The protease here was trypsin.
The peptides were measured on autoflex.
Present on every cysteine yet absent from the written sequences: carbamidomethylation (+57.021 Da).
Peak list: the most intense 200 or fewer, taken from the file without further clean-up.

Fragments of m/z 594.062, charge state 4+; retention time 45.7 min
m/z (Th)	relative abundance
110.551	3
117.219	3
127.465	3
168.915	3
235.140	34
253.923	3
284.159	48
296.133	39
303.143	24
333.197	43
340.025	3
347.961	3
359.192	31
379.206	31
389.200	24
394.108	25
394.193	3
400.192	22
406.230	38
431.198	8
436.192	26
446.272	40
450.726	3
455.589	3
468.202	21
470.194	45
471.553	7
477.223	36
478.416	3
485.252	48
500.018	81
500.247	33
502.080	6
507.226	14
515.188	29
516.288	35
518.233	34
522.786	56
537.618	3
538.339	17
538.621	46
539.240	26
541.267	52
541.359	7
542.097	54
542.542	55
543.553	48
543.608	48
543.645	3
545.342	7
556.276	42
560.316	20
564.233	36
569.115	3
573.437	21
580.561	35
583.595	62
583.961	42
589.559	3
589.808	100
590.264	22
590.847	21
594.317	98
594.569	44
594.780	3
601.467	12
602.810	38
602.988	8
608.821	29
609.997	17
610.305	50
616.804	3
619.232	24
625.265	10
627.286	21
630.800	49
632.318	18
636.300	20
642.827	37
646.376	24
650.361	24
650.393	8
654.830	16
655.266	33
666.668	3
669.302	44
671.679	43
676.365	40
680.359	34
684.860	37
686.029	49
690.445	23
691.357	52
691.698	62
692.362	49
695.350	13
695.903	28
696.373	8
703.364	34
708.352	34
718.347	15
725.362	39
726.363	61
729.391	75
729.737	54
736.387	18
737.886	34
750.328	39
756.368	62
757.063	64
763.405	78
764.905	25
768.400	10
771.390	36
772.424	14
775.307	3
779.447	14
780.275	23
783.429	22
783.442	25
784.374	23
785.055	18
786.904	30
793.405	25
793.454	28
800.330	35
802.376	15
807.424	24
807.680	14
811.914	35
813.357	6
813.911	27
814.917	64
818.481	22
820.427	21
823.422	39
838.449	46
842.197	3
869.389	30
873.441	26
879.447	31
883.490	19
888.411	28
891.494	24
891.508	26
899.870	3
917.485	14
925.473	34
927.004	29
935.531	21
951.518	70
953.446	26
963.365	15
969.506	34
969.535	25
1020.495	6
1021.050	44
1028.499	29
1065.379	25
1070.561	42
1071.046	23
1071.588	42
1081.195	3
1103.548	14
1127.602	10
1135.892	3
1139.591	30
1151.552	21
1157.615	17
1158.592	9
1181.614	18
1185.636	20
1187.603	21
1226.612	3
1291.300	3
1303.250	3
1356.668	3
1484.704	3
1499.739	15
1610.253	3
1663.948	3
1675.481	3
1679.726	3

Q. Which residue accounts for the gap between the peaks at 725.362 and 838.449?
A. Here the gap is 113.087, a match for leucine or isoleucine (L/I) with its residue mass of 113.084.

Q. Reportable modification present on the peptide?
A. No, nothing to report.

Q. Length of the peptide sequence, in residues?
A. 21 residues in total.

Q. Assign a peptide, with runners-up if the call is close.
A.
1. STIGAHGTLLQHSTWHTVIWK (secure, 99%)

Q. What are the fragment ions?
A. {"333.197": "y2", "446.272": "y3", "545.342": "y4", "783.442": "y6", "969.535": "y7", "1070.561": "y8", "1157.615": "y9", "768.400": "y12^2+", "602.988": "y15^3+", "691.357": "y18^3+", "359.192": "b4", "725.362": "b8", "838.449": "b9", "951.518": "b10", "608.821": "b12^2+", "610.305": "b17^3+", "1021.050": "b19^2+", "1139.591": "y9-H2O", "703.364": "y11-NH3^2+", "284.159": "b3-H2O", "820.427": "b9-H2O", "786.904": "b15-H2O^2+", "589.559": "prec-H2O^4+", "589.808": "prec-NH3^4+", "296.133": "internal-HGT", "379.206": "internal-LQH", "691.698": "y18^3+ 13C"}

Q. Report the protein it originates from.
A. Protein MON2 homolog (MON2, Q7Z3U7), residues 1050 to 1070.

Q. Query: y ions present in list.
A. y2, y3, y4, y6, y7, y8, y9, y12, y15 and y18.

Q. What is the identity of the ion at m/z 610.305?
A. It is b17^3+ at m/z 610.305: the first 17 residues (STIGAHGTLLQHSTWHT), charge 3+.